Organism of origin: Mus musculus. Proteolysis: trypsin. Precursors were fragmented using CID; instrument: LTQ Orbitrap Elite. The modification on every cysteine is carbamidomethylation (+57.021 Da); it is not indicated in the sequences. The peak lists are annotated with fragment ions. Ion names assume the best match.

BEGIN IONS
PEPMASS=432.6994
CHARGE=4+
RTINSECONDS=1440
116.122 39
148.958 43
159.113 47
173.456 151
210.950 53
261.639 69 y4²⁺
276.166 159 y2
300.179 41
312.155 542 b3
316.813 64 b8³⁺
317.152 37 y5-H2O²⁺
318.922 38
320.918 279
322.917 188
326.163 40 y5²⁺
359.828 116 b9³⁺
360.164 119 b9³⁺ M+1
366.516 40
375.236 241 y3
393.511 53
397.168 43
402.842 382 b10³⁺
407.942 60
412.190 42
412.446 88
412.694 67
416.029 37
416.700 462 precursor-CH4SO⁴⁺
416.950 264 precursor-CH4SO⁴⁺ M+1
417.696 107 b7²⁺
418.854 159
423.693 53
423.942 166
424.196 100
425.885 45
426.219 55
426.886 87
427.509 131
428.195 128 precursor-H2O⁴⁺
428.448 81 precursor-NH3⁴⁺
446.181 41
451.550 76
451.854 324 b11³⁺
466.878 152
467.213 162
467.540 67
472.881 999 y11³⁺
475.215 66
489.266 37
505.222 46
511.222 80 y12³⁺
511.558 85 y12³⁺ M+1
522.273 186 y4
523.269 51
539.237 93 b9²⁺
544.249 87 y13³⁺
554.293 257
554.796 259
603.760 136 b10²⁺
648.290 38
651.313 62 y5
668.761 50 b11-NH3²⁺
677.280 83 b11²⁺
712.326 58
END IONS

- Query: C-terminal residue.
  Arginine, R.

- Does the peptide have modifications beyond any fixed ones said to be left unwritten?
  Yes (oxidation on M11).

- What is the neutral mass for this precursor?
  From (m/z − 1.00728) × 4 we get 1726.768 Da.

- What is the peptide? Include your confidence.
  #1 PVDNRDHNEEM[Oxidation]VTR 0.99

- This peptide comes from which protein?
  Secretogranin-1 (Chgb, P16014), residues 22 to 35.

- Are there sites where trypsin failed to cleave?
  The number of missed sites is 1: after R5.